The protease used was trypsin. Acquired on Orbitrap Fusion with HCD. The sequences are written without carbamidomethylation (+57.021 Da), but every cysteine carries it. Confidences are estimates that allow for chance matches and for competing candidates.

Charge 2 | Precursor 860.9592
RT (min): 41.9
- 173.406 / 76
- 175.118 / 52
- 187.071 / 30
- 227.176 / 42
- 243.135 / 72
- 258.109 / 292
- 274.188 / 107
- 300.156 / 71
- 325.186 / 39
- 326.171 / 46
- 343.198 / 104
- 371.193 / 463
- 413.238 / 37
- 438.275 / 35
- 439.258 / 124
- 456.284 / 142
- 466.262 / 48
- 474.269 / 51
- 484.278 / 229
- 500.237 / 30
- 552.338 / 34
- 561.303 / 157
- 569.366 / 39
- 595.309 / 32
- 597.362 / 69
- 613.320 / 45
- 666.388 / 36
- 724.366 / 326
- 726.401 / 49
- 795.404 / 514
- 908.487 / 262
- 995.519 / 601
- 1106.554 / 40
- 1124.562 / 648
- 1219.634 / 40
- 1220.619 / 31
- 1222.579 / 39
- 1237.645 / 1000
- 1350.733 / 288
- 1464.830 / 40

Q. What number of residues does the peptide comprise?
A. It has 16 residues.

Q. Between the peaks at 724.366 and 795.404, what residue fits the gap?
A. A residue mass of 71.037, that of alanine (A), matches the observed gap of 71.038.

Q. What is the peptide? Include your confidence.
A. AGELILESLAYSAEVR (prob. 0.99)

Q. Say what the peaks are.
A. 175.118 = y1; 187.071 = internal GE; 227.176 = internal LI; 243.135 = internal EL; 258.109 = b3; 274.188 = y2; 300.156 = internal GEL; 343.198 = a4; 371.193 = b4; 413.238 = internal GELI; 456.284 = a5; 466.262 = b5-H2O; 474.269 = y4; 484.278 = b5; 561.303 = y5; 569.366 = a6; 597.362 = b6; 724.366 = y6; 726.401 = b7; 795.404 = y7; 908.487 = y8; 995.519 = y9; 1106.554 = y10-H2O; 1124.562 = y10; 1219.634 = y11-H2O; 1220.619 = y11-NH3; 1237.645 = y11; 1350.733 = y12

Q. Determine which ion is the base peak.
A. At m/z 1237.645: y11, corresponding to the last 11 residues (LESLAYSAEVR), charge 1+.